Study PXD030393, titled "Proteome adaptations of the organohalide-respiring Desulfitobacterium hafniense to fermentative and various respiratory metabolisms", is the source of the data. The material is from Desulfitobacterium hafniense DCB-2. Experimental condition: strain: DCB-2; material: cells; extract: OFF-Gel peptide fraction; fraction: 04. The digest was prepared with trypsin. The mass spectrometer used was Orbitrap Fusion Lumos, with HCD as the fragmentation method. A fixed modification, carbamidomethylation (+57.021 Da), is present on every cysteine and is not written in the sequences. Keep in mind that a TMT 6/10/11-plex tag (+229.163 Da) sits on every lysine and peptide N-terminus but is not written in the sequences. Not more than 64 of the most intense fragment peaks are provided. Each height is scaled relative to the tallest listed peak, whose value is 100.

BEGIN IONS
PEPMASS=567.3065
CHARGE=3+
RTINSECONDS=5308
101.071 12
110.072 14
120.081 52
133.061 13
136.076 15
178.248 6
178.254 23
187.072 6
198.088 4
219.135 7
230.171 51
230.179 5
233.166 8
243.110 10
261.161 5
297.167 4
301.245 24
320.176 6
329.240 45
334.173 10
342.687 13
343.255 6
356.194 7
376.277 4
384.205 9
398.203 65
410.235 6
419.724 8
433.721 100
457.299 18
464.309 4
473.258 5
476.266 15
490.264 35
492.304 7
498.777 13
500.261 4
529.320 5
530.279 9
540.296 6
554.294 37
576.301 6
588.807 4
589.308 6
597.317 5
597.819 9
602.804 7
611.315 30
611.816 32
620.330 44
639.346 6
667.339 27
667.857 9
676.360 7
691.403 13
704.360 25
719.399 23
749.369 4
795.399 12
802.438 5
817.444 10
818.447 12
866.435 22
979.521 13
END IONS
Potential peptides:
1. NEGHQAIQNIFIS - 0.99
Mass error: +5.0 ppm | Share of listed intensity explained: 61% | Cleavages seen: 10 of 12 | Protein match: Rubrerythrin (Dhaf_0382, B8G1S6) | Protein's organism: Desulfitobacterium hafniense | Order taken from the database: N1-E2, I12-S13
Fragment assignments: 433.721 -> b6^2; 398.203 -> b5^2; 120.081 -> Imm-F; 230.171 -> cleaved tag; 554.294 -> b8^2; 490.264 -> b7^2; 611.816 -> b9^2 iso1; 611.315 -> b9^2; 667.339 -> b4; 704.360 -> y6-17; 866.435 -> b6; 110.072 -> Imm-H; 979.521 -> b7; 795.399 -> b5; 101.071 -> Imm-Q; 817.444 -> y7-17; 334.173 -> b4^2; 243.110 -> QN internal; 530.279 -> b3; 667.857 -> b10^2; 233.166 -> IF-28 internal; 356.194 -> IQN internal; 602.804 -> b9-17^2; 219.135 -> y2; 639.346 -> a4; 187.072 -> EG internal; 576.301 -> y5-17; 473.258 -> b2; 261.161 -> IF internal